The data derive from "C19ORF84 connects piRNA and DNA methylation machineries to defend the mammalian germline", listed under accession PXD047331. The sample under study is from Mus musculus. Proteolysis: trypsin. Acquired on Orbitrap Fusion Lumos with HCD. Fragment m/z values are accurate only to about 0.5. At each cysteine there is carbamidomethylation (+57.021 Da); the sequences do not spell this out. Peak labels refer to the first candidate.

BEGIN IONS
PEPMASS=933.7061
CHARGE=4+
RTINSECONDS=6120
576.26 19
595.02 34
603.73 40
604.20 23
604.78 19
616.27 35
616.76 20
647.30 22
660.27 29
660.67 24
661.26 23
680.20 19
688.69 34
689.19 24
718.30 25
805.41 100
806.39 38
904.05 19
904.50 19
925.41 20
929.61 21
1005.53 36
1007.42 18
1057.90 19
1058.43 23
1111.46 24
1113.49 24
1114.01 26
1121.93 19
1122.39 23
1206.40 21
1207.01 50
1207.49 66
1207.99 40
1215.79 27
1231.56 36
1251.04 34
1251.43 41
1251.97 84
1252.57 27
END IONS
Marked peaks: y5 = 576.26, b10 2+ = 603.73, y12 2+ = 616.27, y6 = 647.30, b11 2+ = 660.27, b12 2+ = 688.69, y7 = 718.30, y8 = 805.41, y8 isotope = 806.39, y9 = 904.50, y10 = 1005.53, y19 2+ = 1007.42, y20 2+ = 1058.43, y21 2+ = 1122.39, b10 = 1206.40, y23 2+ = 1207.49, b21 2+ = 1215.79, y12 = 1231.56, b22 2+ = 1251.43
Leading candidate: M[+15.9949]LM[+15.9949]DRPTQSNIGIQTVDHSLCAPETVSAATQTVK [strong]
PTMs: oxidation on M1 and oxidation on M3
Calculated mass: 3730.7964 Da
Precursor error: -0.3 ppm
Bond coverage: 14 of 33
Measured neutral mass: 3730.795 Da
Stretches of unproven order: M1-N10, V16-C21, P23-E24, T30-K34